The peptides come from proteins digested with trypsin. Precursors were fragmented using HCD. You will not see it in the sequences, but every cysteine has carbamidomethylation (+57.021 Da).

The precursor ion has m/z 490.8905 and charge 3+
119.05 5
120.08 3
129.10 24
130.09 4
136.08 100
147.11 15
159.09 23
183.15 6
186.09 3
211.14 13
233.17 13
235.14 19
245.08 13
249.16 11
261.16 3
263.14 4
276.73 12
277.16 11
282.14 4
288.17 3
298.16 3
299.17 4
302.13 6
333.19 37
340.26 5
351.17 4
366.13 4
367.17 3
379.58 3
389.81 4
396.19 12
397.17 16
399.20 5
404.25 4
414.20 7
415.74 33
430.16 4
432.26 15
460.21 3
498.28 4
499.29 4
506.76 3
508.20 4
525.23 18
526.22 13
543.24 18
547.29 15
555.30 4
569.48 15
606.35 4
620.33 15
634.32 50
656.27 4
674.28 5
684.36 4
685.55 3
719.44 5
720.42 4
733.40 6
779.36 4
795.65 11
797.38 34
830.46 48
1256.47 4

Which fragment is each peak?
y1 +K 147.11
y2 +W 333.19
y3 +V 432.26
y4 +D 547.29
y5 +S 634.32
y6 +Y 797.38
y6^2 399.20
b2 +QG 186.09
b3 +L 299.17
b4 +D 414.20
b5 +E 543.24
b6 +M 674.28
y1-H2O 129.10
y1-NH3 130.09
b3-NH3 282.14
b4-H2O 396.19
b4-NH3 397.17
b5-H2O 525.23
b5-NH3 526.22
b6-H2O 656.27
DE internal 245.08
SDV internal 302.13
YSD internal 366.13
Imm-Y 136.08
Imm-W 159.09

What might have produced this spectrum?
QGLDEMYSDVWK [99%]